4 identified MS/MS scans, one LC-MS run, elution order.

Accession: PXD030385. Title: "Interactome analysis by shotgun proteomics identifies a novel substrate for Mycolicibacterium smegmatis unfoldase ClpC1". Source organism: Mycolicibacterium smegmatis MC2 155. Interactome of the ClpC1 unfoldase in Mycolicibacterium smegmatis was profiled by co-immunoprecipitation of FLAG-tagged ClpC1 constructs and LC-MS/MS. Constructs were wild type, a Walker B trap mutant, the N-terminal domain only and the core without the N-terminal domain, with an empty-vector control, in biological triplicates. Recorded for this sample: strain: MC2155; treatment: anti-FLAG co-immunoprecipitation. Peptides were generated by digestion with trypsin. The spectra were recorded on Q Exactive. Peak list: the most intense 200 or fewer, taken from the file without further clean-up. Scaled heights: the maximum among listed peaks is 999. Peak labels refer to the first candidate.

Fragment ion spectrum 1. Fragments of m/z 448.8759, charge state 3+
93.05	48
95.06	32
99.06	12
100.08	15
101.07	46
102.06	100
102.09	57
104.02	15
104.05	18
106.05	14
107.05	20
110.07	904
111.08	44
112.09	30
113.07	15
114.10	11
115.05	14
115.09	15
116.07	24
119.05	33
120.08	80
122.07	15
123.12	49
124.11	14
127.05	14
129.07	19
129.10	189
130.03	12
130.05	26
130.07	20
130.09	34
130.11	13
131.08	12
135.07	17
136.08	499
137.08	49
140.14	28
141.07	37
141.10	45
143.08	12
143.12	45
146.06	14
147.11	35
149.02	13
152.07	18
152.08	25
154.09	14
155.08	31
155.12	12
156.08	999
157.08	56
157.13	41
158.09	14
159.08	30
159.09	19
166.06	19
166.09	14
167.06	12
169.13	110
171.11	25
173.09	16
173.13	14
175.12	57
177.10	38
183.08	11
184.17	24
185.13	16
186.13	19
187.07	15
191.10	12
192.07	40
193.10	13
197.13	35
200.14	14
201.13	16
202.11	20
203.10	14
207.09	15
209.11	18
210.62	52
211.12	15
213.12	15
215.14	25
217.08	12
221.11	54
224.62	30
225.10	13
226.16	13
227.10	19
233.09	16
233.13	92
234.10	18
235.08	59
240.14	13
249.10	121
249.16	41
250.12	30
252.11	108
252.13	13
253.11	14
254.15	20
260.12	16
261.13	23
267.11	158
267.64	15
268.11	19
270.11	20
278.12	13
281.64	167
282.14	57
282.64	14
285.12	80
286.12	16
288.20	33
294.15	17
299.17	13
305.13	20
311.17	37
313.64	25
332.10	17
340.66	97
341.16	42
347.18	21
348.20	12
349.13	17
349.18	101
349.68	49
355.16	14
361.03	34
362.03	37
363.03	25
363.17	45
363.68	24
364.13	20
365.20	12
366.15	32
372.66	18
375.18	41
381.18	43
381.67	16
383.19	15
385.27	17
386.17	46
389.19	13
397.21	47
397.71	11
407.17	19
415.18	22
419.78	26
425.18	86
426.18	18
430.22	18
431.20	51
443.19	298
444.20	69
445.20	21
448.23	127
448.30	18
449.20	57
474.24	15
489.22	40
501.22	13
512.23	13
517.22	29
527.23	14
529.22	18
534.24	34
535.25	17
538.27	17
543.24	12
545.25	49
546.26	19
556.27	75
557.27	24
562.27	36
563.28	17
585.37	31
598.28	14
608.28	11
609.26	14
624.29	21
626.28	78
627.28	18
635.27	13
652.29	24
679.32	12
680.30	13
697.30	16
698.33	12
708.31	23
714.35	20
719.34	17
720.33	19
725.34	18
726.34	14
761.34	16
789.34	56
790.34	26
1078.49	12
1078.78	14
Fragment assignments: y(1) at 156.08, y(2) at 285.12, y(3) at 386.17, y(4) at 443.19, y(5) at 556.27, y(6) at 719.34, b(2) at 261.13, b(4) at 512.23, b(5) at 626.28, b(5)++ at 313.64, b(6) at 789.34, y(2)-H2O at 267.11, y(4)-H2O at 425.18, y(5)-H2O at 538.27, b(2)-CH4SO at 197.13, b(3)-CH4SO at 311.17, b(4)-CH4SO at 448.23, b(5)-NH3++ at 305.13, b(6)-CH4SO at 725.34, a(2) at 233.13, int. GT-CO at 131.08, int. GT-H2O at 141.07, int. IG-CO at 143.12, int. GT at 159.08, int. IG at 171.11, int. NY-CO at 250.12, int. NH at 252.11, int. NY at 278.12, int. LNH at 365.20, int. NHN at 366.15, int. HNY at 415.18, int. NHNY at 529.22, imm. E at 102.06, imm. M at 104.05, imm. H at 110.07, imm. Y at 136.08, imm. H isotope at 111.08, imm. Y isotope at 137.08, y(1) isotope at 157.08, int. NH isotope at 253.11, y(2)-H2O isotope at 268.11, y(2) isotope at 286.12, y(4)-H2O isotope at 426.18, y(4) isotope at 444.20, y(4) 2nd isotope at 445.20, y(5) isotope at 557.27, b(5) isotope at 627.28, b(6)-CH4SO isotope at 726.34, b(6) isotope at 790.34
Suggested sequence: M(ox)LNHNYIGTEH
Conf.: 0.99
PTMs: oxidation on M1
Observed mass: 1343.606 Da
Termini: one end was not made by the enzyme
Residues whose order the peaks leave open: M1-L2, N3-H4

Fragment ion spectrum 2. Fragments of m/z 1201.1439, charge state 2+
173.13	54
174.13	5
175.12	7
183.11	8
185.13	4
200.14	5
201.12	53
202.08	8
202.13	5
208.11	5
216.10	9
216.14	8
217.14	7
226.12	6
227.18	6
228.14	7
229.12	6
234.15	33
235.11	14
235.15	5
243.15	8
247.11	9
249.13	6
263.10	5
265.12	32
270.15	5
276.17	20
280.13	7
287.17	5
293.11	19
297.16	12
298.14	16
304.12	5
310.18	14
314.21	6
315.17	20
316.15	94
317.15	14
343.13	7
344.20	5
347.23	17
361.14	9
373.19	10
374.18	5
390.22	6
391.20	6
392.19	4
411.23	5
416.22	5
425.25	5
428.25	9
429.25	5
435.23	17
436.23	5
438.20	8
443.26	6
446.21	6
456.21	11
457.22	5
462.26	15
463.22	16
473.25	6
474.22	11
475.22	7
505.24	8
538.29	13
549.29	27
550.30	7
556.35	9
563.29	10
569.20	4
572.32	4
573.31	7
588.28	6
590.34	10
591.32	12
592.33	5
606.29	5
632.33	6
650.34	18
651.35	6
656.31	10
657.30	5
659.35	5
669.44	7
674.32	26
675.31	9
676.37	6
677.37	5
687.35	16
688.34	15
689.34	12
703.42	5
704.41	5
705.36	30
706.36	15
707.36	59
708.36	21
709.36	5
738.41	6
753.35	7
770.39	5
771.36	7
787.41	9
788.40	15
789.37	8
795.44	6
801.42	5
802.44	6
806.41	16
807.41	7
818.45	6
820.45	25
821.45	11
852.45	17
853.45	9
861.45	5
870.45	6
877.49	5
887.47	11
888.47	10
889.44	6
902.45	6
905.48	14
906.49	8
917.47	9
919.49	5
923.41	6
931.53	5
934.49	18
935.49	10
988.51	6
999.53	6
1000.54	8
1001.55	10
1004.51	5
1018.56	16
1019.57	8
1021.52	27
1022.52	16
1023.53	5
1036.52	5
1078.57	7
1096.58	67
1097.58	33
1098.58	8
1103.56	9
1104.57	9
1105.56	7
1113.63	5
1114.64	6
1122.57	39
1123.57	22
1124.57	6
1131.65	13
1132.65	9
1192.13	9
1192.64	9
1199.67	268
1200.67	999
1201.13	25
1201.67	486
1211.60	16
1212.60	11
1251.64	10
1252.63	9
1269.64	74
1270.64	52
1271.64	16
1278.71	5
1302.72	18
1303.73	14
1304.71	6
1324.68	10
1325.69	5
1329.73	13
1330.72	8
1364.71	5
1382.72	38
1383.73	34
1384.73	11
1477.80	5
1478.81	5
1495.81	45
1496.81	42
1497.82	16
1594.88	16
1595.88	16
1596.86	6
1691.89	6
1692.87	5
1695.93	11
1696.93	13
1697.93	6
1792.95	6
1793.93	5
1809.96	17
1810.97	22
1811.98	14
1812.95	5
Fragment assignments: y(2) at 234.15, y(3) at 347.23, y(4) at 462.26, y(5) at 549.29, y(6) at 650.34, y(7) at 707.36, y(8) at 820.45, y(9) at 934.49, y(10) at 1021.52, y(11) at 1122.57, y(12) at 1269.64, y(13) at 1382.72, y(14) at 1495.81, y(15) at 1594.88, y(16) at 1695.93, y(17) at 1809.96, b(2) at 201.12, b(3) at 316.15, b(4) at 463.22, b(5) at 591.32, b(6) at 705.36, b(7) at 806.41, b(8) at 905.48, b(9) at 1018.56, b(10) at 1131.65, b(11) at 1278.71, y(2)-H2O at 216.14, y(6)-H2O at 632.33, y(8)-H2O at 802.44, y(9)-NH3 at 917.47, y(12)-H2O at 1251.64, y(13)-H2O at 1364.71, y(14)-H2O at 1477.80, y(17)-NH3 at 1792.95, b(2)-H2O at 183.11, b(3)-H2O at 298.14, b(5)-H2O at 573.31, b(6)-H2O at 687.35, b(6)-NH3 at 688.34, b(7)-H2O at 788.40, b(8)-H2O at 887.47, b(10)-H2O at 1113.63, a(2) at 173.13, a(4) at 435.23, a(6) at 677.37, a(8) at 877.49, p-NH3++ at 1192.13, int. NL-CO at 200.14, int. SN at 202.08, int. NT at 216.10, int. LI at 227.18, int. NL at 228.14, int. DI at 229.12, int. DF-CO at 235.11, int. KN at 243.15, int. FT at 249.13, int. DF at 263.10, int. FK at 276.17, int. NTV-H2O at 297.16, int. TSD at 304.12, int. TVL at 314.21, int. NTV at 315.17, int. KNT at 344.20, int. GTSD at 361.14, int. FKN at 390.22, int. DFK at 391.20, int. TSNL at 416.22, int. NTVL at 428.25, int. KNTV at 443.26, int. DFKN at 505.24, a(2) isotope at 174.13, b(2) isotope at 202.13, y(2) isotope at 235.15, b(3) isotope at 317.15, a(4) isotope at 436.23, y(5) isotope at 550.30, b(5) isotope at 592.33, b(6)-NH3 isotope at 689.34, b(6) isotope at 706.36, y(7) isotope at 708.36, y(7) 2nd isotope at 709.36, b(7) isotope at 807.41, y(8) isotope at 821.45, b(8) isotope at 906.49, y(9) isotope at 935.49, b(9) isotope at 1019.57, y(10) isotope at 1022.52, y(10) 2nd isotope at 1023.53, b(10)-H2O isotope at 1114.64, y(11) isotope at 1123.57, y(11) 2nd isotope at 1124.57, b(10) isotope at 1132.65, p-NH3++ isotope at 1192.64, y(12) isotope at 1270.64, y(12) 2nd isotope at 1271.64, y(13) isotope at 1383.73, y(13) 2nd isotope at 1384.73, y(14)-H2O isotope at 1478.81, y(14) isotope at 1496.81, y(14) 2nd isotope at 1497.82, y(15) isotope at 1595.88, y(16) isotope at 1696.93, y(16) 2nd isotope at 1697.93, y(17) isotope at 1810.97, y(17) 2nd isotope at 1811.98
Suggested sequence: TVDFKNTVLIFTSNLGTSDISK selected as M+1
Conf.: 0.99
PTMs: none
Observed mass: 2400.273 Da (M+1 peak)
Residues whose order the peaks leave open: T1-V2, S21-K22

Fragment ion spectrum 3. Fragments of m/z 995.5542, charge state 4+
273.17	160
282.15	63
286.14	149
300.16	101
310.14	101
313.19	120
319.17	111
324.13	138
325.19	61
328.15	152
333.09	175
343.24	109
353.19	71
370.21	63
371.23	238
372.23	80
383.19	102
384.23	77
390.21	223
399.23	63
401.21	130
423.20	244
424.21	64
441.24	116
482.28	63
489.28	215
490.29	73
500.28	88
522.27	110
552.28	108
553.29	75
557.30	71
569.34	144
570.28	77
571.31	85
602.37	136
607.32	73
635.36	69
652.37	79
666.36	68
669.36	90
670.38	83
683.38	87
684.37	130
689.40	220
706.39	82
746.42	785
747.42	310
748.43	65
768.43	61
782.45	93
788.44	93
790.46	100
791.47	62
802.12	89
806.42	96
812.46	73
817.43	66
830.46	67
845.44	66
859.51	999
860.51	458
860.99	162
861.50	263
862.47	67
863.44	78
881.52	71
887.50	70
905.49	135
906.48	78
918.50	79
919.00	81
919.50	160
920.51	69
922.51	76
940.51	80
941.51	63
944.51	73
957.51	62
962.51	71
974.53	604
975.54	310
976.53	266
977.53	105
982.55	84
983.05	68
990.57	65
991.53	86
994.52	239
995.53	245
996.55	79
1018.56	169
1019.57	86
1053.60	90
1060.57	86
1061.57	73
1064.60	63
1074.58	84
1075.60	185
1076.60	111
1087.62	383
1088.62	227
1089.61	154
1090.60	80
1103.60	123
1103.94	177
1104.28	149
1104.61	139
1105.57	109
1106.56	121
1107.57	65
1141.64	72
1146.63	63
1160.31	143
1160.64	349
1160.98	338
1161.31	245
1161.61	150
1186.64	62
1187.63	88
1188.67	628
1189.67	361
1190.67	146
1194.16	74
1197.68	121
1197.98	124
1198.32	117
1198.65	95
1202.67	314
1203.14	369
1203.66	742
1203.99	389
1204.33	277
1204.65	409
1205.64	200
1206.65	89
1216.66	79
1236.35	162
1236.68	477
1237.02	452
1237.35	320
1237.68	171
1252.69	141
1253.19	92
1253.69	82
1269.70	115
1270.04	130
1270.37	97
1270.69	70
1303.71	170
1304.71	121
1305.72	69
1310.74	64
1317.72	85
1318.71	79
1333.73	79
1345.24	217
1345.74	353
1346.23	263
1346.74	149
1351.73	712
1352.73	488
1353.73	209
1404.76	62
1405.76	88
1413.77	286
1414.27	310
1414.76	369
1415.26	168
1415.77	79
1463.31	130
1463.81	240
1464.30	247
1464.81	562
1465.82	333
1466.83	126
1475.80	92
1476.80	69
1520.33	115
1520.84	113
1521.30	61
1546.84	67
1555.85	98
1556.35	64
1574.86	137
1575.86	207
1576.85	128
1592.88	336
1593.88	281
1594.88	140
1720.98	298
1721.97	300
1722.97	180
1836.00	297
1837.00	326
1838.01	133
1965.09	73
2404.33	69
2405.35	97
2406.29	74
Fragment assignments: y(3) at 319.17, y(4) at 390.21, y(5) at 489.28, y(6) at 602.37, y(7) at 689.40, y(8) at 746.42, y(9) at 859.51, y(10) at 974.53, y(11) at 1087.62, y(12) at 1188.67, y(13) at 1351.73, y(14) at 1464.81, y(15) at 1592.88, y(16) at 1720.98, y(16)++ at 860.99, y(17) at 1836.00, y(17)++ at 918.50, y(18)++ at 982.55, y(22) at 2404.33, y(22)++ at 1202.67, y(25)++ at 1345.24, y(26)++ at 1413.77, y(27)++ at 1463.31, y(31)+++ at 1103.60, y(33)+++ at 1160.31, y(35)+++ at 1236.35, b(4) at 371.23, b(5) at 500.28, b(6) at 557.30, b(7) at 670.38, b(10) at 940.51, b(11) at 1053.60, b(15) at 1475.80, b(16) at 1574.86, y(10)-NH3 at 957.51, y(13)-H2O at 1333.73, y(15)-NH3 at 1575.86, y(15)-NH3++ at 788.44, y(22)-NH3++ at 1194.16, y(26)-H2O++ at 1404.76, y(29)-NH3++ at 1546.84, b(7)-H2O at 652.37, b(10)-H2O at 922.51, a(4) at 343.24, int. EGL-H2O at 282.15, int. VEG at 286.14, int. EGL at 300.16, int. PET-H2O at 310.14, int. LAQ at 313.19, int. HGE at 324.13, int. PET at 328.15, int. GLAQ at 370.21, int. GEVP at 383.19, int. LAQA at 384.23, int. AVVE at 399.23, int. VHGE at 423.20, int. PETLK at 569.34, int. PETLKD at 684.37, y(5) isotope at 490.29, y(8) isotope at 747.42, y(8) 2nd isotope at 748.43, y(9) isotope at 860.51, y(17)++ isotope at 919.00, y(17)++ 2nd isotope at 919.50, b(10) isotope at 941.51, y(10) isotope at 975.54, y(10) 2nd isotope at 976.53, y(10) 3rd isotope at 977.53, y(11) isotope at 1088.62, y(31)+++ isotope at 1103.94, y(31)+++ 2nd isotope at 1104.28, y(31)+++ 3rd isotope at 1104.61, y(33)+++ isotope at 1160.64, y(33)+++ 2nd isotope at 1160.98, y(33)+++ 3rd isotope at 1161.31, y(12) isotope at 1189.67, y(12) 2nd isotope at 1190.67, y(35)+++ isotope at 1236.68, y(35)+++ 2nd isotope at 1237.02, y(35)+++ 3rd isotope at 1237.35, y(25)++ isotope at 1345.74, y(25)++ 2nd isotope at 1346.23, y(25)++ 3rd isotope at 1346.74, y(13) isotope at 1352.73, y(13) 2nd isotope at 1353.73, y(26)++ isotope at 1414.27, y(26)++ 2nd isotope at 1414.76, y(26)++ 3rd isotope at 1415.26, y(27)++ isotope at 1463.81, y(27)++ 2nd isotope at 1464.30, y(14) isotope at 1465.82, y(14) 2nd isotope at 1466.83, b(15) isotope at 1476.80, y(15)-NH3 isotope at 1576.85, y(15) isotope at 1593.88, y(15) 2nd isotope at 1594.88, y(16) isotope at 1721.97, y(16) 2nd isotope at 1722.97, y(17) isotope at 1837.00, y(17) 2nd isotope at 1838.01
Suggested sequence: TAVVEGLAQAIVHGEVPETLKDKQLYTLDLGSLVAGSR selected as M+1
Conf.: 0.99
PTMs: none
Observed mass: 3978.188 Da (M+1 peak)
Residues whose order the peaks leave open: T1-V3, A8-A10, G14-E15, P17-L20, G36-R38

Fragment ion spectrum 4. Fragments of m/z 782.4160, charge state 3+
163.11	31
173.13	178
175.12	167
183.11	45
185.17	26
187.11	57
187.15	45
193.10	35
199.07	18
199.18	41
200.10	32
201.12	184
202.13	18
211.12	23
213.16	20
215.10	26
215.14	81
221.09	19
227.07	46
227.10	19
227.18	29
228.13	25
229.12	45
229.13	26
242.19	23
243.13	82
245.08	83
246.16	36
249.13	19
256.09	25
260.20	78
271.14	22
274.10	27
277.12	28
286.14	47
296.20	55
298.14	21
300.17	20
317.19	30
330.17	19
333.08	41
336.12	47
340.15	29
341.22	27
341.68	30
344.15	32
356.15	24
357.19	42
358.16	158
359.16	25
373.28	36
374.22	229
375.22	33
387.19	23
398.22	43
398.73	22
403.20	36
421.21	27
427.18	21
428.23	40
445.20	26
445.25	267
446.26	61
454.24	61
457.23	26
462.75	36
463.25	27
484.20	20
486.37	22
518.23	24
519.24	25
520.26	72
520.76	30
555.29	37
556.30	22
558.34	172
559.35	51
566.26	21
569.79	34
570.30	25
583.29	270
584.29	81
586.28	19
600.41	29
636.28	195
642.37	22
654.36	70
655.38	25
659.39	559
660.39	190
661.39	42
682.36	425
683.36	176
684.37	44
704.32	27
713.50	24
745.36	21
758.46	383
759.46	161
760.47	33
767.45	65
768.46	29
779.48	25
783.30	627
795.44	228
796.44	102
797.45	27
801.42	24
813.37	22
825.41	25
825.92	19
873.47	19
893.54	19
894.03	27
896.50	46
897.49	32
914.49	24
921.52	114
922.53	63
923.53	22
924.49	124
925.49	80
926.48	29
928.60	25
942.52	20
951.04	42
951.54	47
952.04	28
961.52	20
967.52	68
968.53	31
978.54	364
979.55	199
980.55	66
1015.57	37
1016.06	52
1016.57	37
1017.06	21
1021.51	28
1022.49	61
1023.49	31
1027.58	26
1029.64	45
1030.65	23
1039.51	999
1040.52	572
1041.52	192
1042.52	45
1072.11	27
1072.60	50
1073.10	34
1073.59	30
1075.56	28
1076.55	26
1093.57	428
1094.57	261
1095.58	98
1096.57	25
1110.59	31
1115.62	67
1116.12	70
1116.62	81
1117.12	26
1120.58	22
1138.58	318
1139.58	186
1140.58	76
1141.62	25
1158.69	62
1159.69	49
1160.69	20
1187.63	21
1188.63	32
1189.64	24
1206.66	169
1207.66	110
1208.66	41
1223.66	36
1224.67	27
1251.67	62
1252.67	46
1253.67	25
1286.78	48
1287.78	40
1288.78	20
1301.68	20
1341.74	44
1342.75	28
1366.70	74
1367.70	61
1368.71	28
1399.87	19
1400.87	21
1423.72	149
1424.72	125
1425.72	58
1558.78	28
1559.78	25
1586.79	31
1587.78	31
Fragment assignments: y(1) at 175.12, y(2) at 246.16, y(3) at 317.19, y(4) at 374.22, y(5) at 445.25, y(6) at 558.34, y(7) at 659.39, y(8) at 758.46, y(9) at 921.52, y(10) at 978.54, y(11) at 1093.57, y(12) at 1206.66, b(4) at 454.24, b(5) at 583.29, b(6) at 682.36, b(6)++ at 341.68, b(7) at 795.44, b(7)++ at 398.22, b(8) at 924.49, b(8)++ at 462.75, b(9) at 1039.51, b(9)++ at 520.26, b(10) at 1138.58, b(10)++ at 569.79, b(11) at 1251.67, b(12) at 1366.70, b(13) at 1423.72, b(14) at 1586.79, y(2)-NH3 at 229.13, y(3)-NH3 at 300.17, y(4)-NH3 at 357.19, y(5)-NH3 at 428.23, y(10)-NH3 at 961.52, y(11)-H2O at 1075.56, b(2)-NH3 at 211.12, b(5)-NH3 at 566.26, b(9)-H2O at 1021.51, b(9)-NH3 at 1022.49, b(10)-H2O at 1120.58, a(5) at 555.29, a(6) at 654.36, a(7) at 767.45, a(8) at 896.50, a(10) at 1110.59, a(11) at 1223.66, a(14) at 1558.78, int. VT-CO at 173.13, int. VT-H2O at 183.11, int. VL-CO at 185.17, int. DV-CO at 187.11, int. TI-CO at 187.15, int. GY-CO at 193.10, int. AGA at 200.10, int. VT at 201.12, int. VL at 213.16, int. DV at 215.10, int. TI at 215.14, int. GY at 221.09, int. ED-H2O at 227.07, int. PE at 227.10, int. EV at 229.12, int. LE at 243.13, int. ED at 245.08, int. AGAA at 271.14, int. IDG at 286.14, int. APE at 298.14, int. DGY at 336.12, int. EEV-H2O at 340.15, int. EDV at 344.15, int. PEE at 356.15, int. EEV at 358.16, int. GYVT at 421.21, int. APEE at 427.18, int. VLED at 457.23, int. VT isotope at 202.13, y(4) isotope at 375.22, b(7)++ isotope at 398.73, y(5) isotope at 446.26, b(8)++ isotope at 463.25, b(9)++ isotope at 520.76, a(5) isotope at 556.30, y(6) isotope at 559.35, b(5) isotope at 584.29, y(7) isotope at 660.39, y(7) 2nd isotope at 661.39, b(6) isotope at 683.36, b(6) 2nd isotope at 684.37, y(8) isotope at 759.46, b(7) isotope at 796.44, b(7) 2nd isotope at 797.45, y(9) isotope at 922.53, y(9) 2nd isotope at 923.53, b(8) isotope at 925.49, b(8) 2nd isotope at 926.48, y(10) isotope at 979.55, y(10) 2nd isotope at 980.55, b(9)-NH3 isotope at 1023.49, b(9) isotope at 1040.52, b(9) 2nd isotope at 1041.52, b(9) 3rd isotope at 1042.52, y(11) isotope at 1094.57, y(11) 2nd isotope at 1095.58, y(11) 3rd isotope at 1096.57, b(10) isotope at 1139.58, b(10) 2nd isotope at 1140.58, y(12) isotope at 1207.66, y(12) 2nd isotope at 1208.66, a(11) isotope at 1224.67, b(11) isotope at 1252.67, b(11) 2nd isotope at 1253.67, b(12) isotope at 1367.70, b(13) isotope at 1424.72, b(13) 2nd isotope at 1425.72, a(14) isotope at 1559.78, b(14) isotope at 1587.78
Suggested sequence: RAPEEVLEDVIDGYVTIAGAAR selected as M+1
Conf.: 0.99
PTMs: none
Observed mass: 2344.226 Da (M+1 peak)
Residues whose order the peaks leave open: R1-E4